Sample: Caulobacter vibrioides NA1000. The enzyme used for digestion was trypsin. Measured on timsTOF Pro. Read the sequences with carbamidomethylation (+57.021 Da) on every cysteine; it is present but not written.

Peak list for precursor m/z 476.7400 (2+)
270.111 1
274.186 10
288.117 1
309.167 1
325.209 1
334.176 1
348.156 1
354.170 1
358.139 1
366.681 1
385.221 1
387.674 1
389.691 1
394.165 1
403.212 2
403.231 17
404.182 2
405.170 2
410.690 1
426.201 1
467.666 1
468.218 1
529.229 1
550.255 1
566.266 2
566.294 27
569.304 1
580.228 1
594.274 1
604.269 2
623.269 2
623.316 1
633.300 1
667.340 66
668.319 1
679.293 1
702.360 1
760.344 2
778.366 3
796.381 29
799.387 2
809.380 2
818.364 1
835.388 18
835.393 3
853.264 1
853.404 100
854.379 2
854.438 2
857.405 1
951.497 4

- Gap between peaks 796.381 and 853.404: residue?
  Spacing 57.023 -> glycine (G), residue mass 57.021.

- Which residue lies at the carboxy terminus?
  The residue is arginine (R).

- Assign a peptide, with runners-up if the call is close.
  VGETYEVR (near certain)

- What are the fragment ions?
  * 270.111 = internal GET-H2O
* 274.186 = y2
* 288.117 = internal GET
* 334.176 = y5^2
* 385.221 = y3-H2O
* 389.691 = y6-H2O^2
* 403.231 = y3
* 550.255 = b5
* 566.294 = y4
* 667.340 = y5
* 679.293 = b6
* 760.344 = b7-H2O
* 778.366 = b7
* 796.381 = y6
* 835.393 = y7-H2O
* 853.404 = y7

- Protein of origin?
  Cobalt-zinc-cadmium resistance protein czcB (CCNA_02472, A0A0H3CAR0), residues 368 to 375.

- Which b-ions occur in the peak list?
  b5, b6 and b7.